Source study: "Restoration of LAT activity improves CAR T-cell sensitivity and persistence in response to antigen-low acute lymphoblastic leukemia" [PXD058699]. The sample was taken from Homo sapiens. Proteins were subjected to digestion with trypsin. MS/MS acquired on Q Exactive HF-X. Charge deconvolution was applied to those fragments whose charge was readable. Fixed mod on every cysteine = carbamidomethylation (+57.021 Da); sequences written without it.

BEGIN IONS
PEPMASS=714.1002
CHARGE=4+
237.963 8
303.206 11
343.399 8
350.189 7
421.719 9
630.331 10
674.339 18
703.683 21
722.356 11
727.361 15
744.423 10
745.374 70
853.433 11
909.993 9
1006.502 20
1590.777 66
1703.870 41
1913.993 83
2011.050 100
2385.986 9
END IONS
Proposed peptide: KETVSEAPPLLFS[+79.9663]DEEEKEAQLGVK
Certainty: strong
Modifications: phosphorylation on S13 | Elemental formula: C122H198N29O47P | Share of listed intensity explained: 90% | Residues whose order the peaks leave open: K1-E6, P9-D14, E15-K18, E19-L22, G23-K25
Fragment ions:
* 303.21 = y3
* 744.42 = y7
* 630.33 = y11 2+
* 1006.50 = y17 2+
* 703.68 = y18 3+
* 727.36 = y19 3+
* 674.34 = b6
* 745.37 = b7
* 421.72 = b8 2+
* 722.36 = y13-H3PO4 2+
* 1590.78 = y14-H3PO4
* 1703.87 = y15-H3PO4
* 1913.99 = y17-H3PO4
* 2011.05 = y18-H3PO4